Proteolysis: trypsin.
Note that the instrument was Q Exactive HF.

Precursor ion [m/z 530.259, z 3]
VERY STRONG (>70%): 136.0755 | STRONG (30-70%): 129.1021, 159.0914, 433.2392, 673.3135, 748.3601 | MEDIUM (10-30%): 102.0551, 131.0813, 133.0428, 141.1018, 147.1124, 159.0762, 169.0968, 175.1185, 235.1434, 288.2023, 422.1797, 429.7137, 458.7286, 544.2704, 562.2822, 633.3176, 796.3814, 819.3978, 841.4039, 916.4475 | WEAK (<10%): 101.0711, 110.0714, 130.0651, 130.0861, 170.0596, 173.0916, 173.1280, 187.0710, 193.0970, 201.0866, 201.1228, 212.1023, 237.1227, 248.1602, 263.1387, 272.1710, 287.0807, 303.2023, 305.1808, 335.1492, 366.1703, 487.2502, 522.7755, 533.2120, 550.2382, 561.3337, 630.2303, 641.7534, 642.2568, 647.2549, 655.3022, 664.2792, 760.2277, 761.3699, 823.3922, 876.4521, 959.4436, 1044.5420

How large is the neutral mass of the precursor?
1587.755 Da [(m/z − 1.00728) × 3].

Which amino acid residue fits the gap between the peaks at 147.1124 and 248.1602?
Between the peaks lies a gap of 101.0478, matching threonine (T), for which the residue mass is 101.0477.

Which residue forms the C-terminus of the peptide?
Lysine, i.e. K.

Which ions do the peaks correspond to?
y1 +K	147.1124
y2 +T	248.1602
y3 +G	305.1808
y5 +GA	433.2392
y6 +E	562.2822
y7 +W	748.3601
y8 +A	819.3978
y9 +P	916.4475
y9^2+	458.7286
b5	487.2502
b6 +G	544.2704
b7 +E	673.3135
b9 +PA	841.4039
y1-18	129.1021
y1-17	130.0861
y7-17^2+	366.1703
b7-18	655.3022
b9-18	823.3922
imm. E	102.0551
imm. W	159.0914

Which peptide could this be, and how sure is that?
KASAEGEPAWEGAGTK, 0.99